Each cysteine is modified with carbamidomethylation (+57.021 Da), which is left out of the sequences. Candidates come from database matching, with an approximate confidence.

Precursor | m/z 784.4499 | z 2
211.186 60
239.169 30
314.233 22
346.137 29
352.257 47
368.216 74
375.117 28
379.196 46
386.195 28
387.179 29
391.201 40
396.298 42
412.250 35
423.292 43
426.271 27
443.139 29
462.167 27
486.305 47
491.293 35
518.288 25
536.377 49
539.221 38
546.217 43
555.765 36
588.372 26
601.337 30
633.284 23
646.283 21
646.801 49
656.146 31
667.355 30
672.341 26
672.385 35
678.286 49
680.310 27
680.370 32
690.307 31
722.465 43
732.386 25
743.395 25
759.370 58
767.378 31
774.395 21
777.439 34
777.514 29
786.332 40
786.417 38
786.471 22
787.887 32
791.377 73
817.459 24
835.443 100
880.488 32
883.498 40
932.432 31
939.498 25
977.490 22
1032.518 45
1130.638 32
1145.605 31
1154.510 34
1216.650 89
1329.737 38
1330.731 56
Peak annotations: y6 = 678.286; y7 = 791.377; y9 = 1032.518; y10 = 1145.605; y11 = 1216.650; y12 = 1329.737; b3 = 352.257; b4 = 423.292; b5 = 536.377; b7 = 777.514; internal LALQ = 426.271; y12 isotope = 1330.731
Proposed peptides:
- [Delta:H(2)C(2)]-IVLALQILGEEDTK, 0.40
Measured neutral mass: 1566.885 Da

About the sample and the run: organism=Arabidopsis thaliana. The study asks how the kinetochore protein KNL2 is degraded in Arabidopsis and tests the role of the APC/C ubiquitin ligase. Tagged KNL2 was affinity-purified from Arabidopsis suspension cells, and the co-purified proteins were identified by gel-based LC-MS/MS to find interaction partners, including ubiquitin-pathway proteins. Sample conditions: extract: IgG bead affinity purification, in-gel tryptic digest. For digestion, trypsin was used. Instrument of acquisition: maXis.